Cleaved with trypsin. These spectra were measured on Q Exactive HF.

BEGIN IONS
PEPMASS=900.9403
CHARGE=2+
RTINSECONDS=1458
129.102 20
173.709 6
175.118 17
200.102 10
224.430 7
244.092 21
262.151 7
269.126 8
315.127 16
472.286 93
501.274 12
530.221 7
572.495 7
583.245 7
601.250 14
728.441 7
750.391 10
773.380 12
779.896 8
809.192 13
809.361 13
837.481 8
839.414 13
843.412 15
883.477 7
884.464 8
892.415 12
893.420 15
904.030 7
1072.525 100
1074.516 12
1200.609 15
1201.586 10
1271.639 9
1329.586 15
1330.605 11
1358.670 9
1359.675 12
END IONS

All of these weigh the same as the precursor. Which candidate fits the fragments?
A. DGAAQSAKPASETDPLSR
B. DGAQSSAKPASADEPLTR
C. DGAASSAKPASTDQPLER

A, peptide DGAAQSAKPASETDPLSR.

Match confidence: 99%
Fragment assignments:
- 1072.53: y10
- 472.29: y4
- 244.09: b3
- 175.12: y1
- 315.13: b4
- 1200.61: y11
- 1329.59: b14
- 843.41: y17++
- 601.25: b7
- 892.42: parent-NH3++
- 1359.68: y13 isotope
- 200.10: AQ internal
- 1271.64: y12
- 1358.67: y13
- 262.15: y2
- 583.25: b7-H2O
- 530.22: b6